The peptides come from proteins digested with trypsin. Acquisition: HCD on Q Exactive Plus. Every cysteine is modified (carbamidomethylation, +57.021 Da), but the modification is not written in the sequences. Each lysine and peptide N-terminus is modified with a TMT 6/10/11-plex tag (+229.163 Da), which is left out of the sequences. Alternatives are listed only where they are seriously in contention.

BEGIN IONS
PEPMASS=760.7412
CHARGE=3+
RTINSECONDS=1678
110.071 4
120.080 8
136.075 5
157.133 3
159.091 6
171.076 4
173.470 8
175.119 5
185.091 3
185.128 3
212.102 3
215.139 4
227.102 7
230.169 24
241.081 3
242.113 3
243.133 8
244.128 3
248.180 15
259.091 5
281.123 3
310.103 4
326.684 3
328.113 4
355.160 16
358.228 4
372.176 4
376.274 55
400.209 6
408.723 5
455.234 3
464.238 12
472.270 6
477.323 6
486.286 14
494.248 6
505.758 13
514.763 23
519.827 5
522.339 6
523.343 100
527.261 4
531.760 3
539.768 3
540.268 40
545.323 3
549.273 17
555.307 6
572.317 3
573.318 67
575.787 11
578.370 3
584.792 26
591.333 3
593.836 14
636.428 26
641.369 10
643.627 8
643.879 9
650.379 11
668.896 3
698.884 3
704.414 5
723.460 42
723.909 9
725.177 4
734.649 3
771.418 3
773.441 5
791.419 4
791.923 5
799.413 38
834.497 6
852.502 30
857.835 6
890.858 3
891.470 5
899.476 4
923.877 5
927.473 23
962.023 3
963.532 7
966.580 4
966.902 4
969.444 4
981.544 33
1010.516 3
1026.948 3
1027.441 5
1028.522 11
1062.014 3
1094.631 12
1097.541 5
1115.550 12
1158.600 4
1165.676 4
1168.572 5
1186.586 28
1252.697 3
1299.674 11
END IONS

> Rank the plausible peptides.
QGASPEQTSALEESLFK
Probability: 99%

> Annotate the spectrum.
523.343 y2, 573.318 b4, 376.274 y1, 723.460 y4, 799.413 b6, 981.544 y6, 852.502 y5, 1186.586 b10, 636.428 y3, 230.169 tag ion, 927.473 b7, 355.160 PEQ internal, 486.286 b3, 1094.631 y7, 1115.550 b9, 1299.674 b11, 1028.522 b8, 243.133 LE internal, 120.080 immonium F, 227.102 PE internal, 963.532 y6-H2O, 555.307 b4-H2O, 834.497 y5-H2O, 1168.572 b10-H2O, 259.091 EE internal, 1097.541 b9-H2O, 215.139 LE-CO internal, 899.476 a7, 358.228 b1, 1158.600 a10, 372.176 LEE internal, 185.128 AL internal, 771.418 a6, 241.081 EE-H2O internal, 157.133 AL-CO internal, 1010.516 b8-H2O, 1252.697 y9, 545.323 a4, 185.091 SP internal

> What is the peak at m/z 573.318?
At m/z 573.318: b4, corresponding to the first 4 residues (QGAS), charge 1+.

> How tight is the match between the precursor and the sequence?
With a calculated m/z of 760.7423, the error comes to -1.5 ppm.

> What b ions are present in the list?
b1, b3, b4, b6, b7, b8, b9, b10 and b11.